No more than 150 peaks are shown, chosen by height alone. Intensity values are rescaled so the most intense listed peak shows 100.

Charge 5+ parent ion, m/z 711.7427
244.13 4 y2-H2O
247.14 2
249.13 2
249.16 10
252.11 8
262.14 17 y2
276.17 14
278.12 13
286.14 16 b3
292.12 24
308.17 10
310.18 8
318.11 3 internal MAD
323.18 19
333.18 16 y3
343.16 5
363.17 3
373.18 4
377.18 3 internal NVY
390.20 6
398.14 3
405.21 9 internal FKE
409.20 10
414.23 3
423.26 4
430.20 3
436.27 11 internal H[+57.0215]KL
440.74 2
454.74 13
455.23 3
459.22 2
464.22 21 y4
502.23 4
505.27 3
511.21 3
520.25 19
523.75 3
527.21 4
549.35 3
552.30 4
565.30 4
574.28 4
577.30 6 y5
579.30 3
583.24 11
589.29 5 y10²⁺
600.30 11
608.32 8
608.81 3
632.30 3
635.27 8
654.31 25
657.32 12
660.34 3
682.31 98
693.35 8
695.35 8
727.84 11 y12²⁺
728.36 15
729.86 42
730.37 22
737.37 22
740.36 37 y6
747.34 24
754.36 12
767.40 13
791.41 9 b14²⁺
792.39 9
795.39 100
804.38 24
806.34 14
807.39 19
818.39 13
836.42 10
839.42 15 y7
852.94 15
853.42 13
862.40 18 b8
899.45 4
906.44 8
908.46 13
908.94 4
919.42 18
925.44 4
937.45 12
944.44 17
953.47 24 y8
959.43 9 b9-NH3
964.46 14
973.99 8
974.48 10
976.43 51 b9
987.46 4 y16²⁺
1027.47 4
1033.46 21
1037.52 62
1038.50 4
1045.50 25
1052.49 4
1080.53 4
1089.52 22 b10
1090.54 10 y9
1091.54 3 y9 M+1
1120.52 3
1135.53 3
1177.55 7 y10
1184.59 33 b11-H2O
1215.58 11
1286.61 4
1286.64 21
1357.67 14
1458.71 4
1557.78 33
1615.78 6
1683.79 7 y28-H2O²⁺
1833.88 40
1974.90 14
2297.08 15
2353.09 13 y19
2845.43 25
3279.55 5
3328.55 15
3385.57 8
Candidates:
  GIDFKEDGNILGH[+57.0215]KLEYNYNSHNVYIMADK 35%
  [+57.0215]-GIDFKEDGNILGHKLEYNYNSHNVYIMADK 15%
  GIDFKEDGNILGHK[+57.0215]LEYNYNSHNVYIMADK 15%

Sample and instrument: Sample from Verticillium dahliae JR2. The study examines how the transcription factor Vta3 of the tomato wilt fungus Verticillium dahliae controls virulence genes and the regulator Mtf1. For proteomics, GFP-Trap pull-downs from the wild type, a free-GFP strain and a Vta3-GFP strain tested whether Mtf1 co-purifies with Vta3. Conditions of this sample: strain: JR2; material: mycelium; medium: potato dextrose medium; time: 5 days growth; extract: GFP-Trap pull-down eluate. Proteolysis was carried out with trypsin. The instrument in this experiment was Q Exactive HF. Peaks come from MaxQuant's processed lists, in which most multiply charged fragments are given as 1+.